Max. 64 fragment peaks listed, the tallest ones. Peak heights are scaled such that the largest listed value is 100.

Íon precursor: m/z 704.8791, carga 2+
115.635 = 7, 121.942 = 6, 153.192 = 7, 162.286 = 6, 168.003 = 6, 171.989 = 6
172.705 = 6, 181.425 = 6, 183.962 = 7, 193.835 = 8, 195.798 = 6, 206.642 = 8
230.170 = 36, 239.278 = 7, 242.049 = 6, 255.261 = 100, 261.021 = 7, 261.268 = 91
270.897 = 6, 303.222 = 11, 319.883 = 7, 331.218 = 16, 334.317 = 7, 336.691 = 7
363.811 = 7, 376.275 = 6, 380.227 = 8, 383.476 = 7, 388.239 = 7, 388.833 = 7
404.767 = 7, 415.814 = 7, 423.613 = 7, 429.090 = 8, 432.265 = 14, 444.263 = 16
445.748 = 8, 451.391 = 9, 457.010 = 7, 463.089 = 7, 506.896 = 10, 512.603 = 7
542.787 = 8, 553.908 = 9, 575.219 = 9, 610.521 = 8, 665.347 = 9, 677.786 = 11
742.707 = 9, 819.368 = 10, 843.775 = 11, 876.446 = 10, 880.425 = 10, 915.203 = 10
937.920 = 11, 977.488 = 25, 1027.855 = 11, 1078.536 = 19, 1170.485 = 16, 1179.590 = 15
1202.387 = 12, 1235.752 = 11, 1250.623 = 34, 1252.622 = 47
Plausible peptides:
* [+229.1629]-TTPTNC[+57.0215]EK[+229.1629], probability 90%
Elemental formula: C53[13C]8H103N13[15N]2O20S
Calculated monoisotopic mass: 1407.7434 Da
Matched intensity: 16%
Measured neutral mass: 1407.744 Da
Stretches of unproven order: P3-N5, C6-E7
Assignments:
115.635 = 7 ?, 121.942 = 6 ?, 153.192 = 7 ?, 162.286 = 6 ?, 168.003 = 6 ?, 171.989 = 6 ?
172.705 = 6 ?, 181.425 = 6 ?, 183.962 = 7 ?, 193.835 = 8 ?, 195.798 = 6 ?, 206.642 = 8 ?
230.170 = 36 tag ion, 239.278 = 7 ?, 242.049 = 6 ?, 255.261 = 100 ?, 261.021 = 7 ?, 261.268 = 91 ?
270.897 = 6 ?, 303.222 = 11 a_1, 319.883 = 7 ?, 331.218 = 16 b_1, 334.317 = 7 ?, 336.691 = 7 ?
363.811 = 7 ?, 376.275 = 6 y_1, 380.227 = 8 ?, 383.476 = 7 ?, 388.239 = 7 ?, 388.833 = 7 ?
404.767 = 7 ?, 415.814 = 7 ?, 423.613 = 7 ?, 429.090 = 8 ?, 432.265 = 14 b_2, 444.263 = 16 ?
445.748 = 8 ?, 451.391 = 9 ?, 457.010 = 7 ?, 463.089 = 7 ?, 506.896 = 10 ?, 512.603 = 7 ?
542.787 = 8 ?, 553.908 = 9 ?, 575.219 = 9 ?, 610.521 = 8 ?, 665.347 = 9 y_3, 677.786 = 11 ?
742.707 = 9 ?, 819.368 = 10 ?, 843.775 = 11 ?, 876.446 = 10 ?, 880.425 = 10 ?, 915.203 = 10 ?
937.920 = 11 ?, 977.488 = 25 y_6, 1027.855 = 11 ?, 1078.536 = 19 y_7, 1170.485 = 16 ?, 1179.590 = 15 ?
1202.387 = 12 ?, 1235.752 = 11 ?, 1250.623 = 34 ?, 1252.622 = 47 ?

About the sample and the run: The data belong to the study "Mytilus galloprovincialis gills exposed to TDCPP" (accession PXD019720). Taxonomy: Mytilus galloprovincialis. The sample: run type: fraction series; material: gills; mixed conditions: control, solvent control (acetone) and TDCPP 10 µg/L at 7 and 28 days; extract: high pH reversed-phase peptide fraction; fraction: fraction 3. Proteins were cut into peptides with trypsin. Which instrument? LTQ Orbitrap Elite.